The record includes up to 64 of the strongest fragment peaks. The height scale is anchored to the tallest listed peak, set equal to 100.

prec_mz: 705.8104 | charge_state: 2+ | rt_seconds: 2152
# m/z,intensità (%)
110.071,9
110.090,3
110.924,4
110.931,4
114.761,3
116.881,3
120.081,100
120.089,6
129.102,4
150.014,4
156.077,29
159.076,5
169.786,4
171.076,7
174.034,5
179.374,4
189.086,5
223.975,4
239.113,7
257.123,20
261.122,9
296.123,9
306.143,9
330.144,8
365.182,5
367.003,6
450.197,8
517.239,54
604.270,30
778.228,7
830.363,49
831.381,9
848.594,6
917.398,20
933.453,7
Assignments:
m/z 156.08: y1+ +H
m/z 257.12: y2+ +T
m/z 517.24: y4+ +PY
m/z 604.27: y5+ +S
m/z 830.36: y7+ +PE
m/z 917.40: y8+ +S
m/z 159.08: b2+ +TG
m/z 306.14: b3+ +F
m/z 239.11: y2-H2O+
m/z 450.20: y8-H2O++
m/z 171.08: internal ST-H2O
m/z 189.09: internal ST
m/z 261.12: internal PY
m/z 110.07: immonium H
m/z 120.08: immonium F
Assignment: TGFSTSPESPYTH (0.99)
Modified residues: none; Calculated mass: 1409.6099 Da; Mass error: -2.6 ppm; Protein: Protein arginine N-methyltransferase 1 (PRMT1, Q99873); Taxon: Homo sapiens; Residues whose order the peaks leave open: T1-G2, S4-T5, P7-E8, P10-Y11

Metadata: The sample is from Homo sapiens. Which fragmentation method? HCD.